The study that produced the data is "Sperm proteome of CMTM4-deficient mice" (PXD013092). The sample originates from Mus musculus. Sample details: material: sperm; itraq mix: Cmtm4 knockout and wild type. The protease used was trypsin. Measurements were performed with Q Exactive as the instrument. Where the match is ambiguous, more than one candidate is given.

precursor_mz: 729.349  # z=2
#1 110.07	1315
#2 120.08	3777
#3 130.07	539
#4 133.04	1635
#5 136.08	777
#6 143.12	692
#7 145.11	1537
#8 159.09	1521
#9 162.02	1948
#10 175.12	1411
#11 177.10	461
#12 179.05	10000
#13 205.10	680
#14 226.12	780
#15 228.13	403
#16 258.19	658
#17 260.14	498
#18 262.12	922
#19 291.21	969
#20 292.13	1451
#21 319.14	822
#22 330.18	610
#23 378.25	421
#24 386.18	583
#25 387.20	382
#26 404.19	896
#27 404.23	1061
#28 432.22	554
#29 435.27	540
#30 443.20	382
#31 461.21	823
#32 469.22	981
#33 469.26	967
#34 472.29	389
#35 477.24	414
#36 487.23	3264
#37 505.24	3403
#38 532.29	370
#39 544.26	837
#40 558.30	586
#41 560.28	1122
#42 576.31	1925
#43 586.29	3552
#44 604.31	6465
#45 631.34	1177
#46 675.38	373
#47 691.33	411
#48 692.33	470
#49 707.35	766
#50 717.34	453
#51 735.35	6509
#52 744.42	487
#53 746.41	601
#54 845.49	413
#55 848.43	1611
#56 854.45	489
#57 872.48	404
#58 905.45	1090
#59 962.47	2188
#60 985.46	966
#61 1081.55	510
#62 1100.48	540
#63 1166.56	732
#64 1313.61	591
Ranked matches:
#1 (+144.10)-DGSTVMLGGFGLC(+57.02) 99%
Molecular formula: C59[13C]3H100N15[15N]O20S2
Matched intensity: 67%
Bonds covered: 10 of 12
Order taken from the database: G2-S3, F10-G11
Assignments:
120.08 → imm(F)
133.04 → imm(C(cam))
145.11 → cleaved tag
177.10 → int(GF-CO)
179.05 → y1
205.10 → int(GF)
228.13 → int(LGG)
260.14 → b1
262.12 → int(GGF)
292.13 → y2
319.14 → int(GGFG)
386.18 → b3-H2O
404.19 → b3
477.24 → a4
487.23 → b4-H2O
505.24 → b4
576.31 → a5
586.29 → b5-H2O
604.31 → b5
707.35 → a6
717.34 → b6-H2O
735.35 → b6
848.43 → b7
905.45 → b8
962.47 → b9
1166.56 → b11